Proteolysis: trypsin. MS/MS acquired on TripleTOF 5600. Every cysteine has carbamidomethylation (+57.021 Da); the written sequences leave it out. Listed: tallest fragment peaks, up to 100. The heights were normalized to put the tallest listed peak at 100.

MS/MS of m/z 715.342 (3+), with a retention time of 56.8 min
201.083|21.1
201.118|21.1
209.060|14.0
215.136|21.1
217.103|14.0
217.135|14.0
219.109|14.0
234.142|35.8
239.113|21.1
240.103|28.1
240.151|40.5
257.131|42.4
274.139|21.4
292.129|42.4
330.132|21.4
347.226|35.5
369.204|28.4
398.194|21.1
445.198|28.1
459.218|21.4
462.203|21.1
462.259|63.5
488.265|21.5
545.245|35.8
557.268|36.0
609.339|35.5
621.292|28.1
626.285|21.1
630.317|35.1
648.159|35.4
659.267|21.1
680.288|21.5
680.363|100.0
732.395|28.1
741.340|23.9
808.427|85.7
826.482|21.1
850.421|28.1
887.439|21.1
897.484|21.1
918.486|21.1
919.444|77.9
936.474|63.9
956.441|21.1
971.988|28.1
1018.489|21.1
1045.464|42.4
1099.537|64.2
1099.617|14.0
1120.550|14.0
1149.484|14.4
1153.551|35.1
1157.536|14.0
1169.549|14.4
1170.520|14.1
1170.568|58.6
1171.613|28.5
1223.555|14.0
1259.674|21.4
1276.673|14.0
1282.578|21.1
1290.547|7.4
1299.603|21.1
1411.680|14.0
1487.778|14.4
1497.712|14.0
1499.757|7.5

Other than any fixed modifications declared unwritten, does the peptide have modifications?
No, none to report.

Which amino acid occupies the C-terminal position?
Residue: lysine (K).

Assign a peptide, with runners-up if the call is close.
{"TATIENSQEAYQQAFDISK": 0.99}

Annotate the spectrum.
TI internal = 215.14; y2 = 234.14; b3 = 274.14; YQ internal = 292.13; y3 = 347.23; y4 = 462.26; b6 = 630.32; y6 = 680.36; y7 = 808.43; y8-NH3 = 919.44; y8 = 936.47; b9-H2O = 956.44; b10 = 1045.46; y9 = 1099.54; y10-NH3 = 1153.55; y10 = 1170.57; y11-NH3 = 1282.58; y11 = 1299.60; y13-NH3 = 1497.71